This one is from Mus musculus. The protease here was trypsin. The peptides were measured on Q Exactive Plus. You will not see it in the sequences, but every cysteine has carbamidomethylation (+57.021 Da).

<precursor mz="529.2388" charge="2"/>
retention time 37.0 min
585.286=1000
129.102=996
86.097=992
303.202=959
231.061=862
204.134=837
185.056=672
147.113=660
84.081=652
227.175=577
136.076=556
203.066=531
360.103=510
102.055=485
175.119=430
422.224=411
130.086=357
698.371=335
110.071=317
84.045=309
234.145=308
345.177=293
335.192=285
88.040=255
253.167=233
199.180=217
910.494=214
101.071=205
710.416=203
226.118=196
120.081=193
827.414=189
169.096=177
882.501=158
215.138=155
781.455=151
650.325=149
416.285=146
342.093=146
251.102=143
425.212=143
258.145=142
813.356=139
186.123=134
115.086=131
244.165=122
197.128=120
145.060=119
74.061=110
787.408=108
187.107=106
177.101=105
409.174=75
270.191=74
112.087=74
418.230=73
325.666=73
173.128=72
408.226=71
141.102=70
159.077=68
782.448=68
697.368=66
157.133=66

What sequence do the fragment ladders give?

Charge 2+ and m/z 529.2388 put the neutral mass of the precursor at 1056.463 Da.

y series, C-terminal residue first, counted from water plus a proton (19.018):
y1 147.113: +128.095 = K
y2 234.145: +87.032 = S
y3 335.192: +101.047 = T
y4 422.224: +87.032 = S
y5 585.286: +163.062 = Y
y6 698.371: +113.085 = L/I
y7 827.414: +129.043 = E
End of the y ladder to MH+: 230.06 = possibly D + D

b-ion ladder, read starting at the N-terminus, from a single proton (1.007):
b2 231.061: +230.054 = possibly D + D
b3 360.103: +129.042 = E

These singly charged ions give only part of the sequence: [gap 230.054]ELYSTSK. I and L are not distinguished.

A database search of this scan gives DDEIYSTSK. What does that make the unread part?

The gap of 230.054 is DD, calculated 230.054.
Its calculated mass is 1056.461 Da, and the precursor gives 1056.463.

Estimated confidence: 99%
Annotation:
147.113,y1
234.145,y2
335.192,y3
422.224,y4
585.286,y5
698.371,y6
827.414,y7
231.061,b2
360.103,b3
129.102,y1-18
130.086,y1-17
342.093,b3-18
88.040,a1
203.066,a2
74.061,immonium T
84.045,immonium E-18
84.081,immonium K-17
86.097,immonium L/I
102.055,immonium E
136.076,immonium Y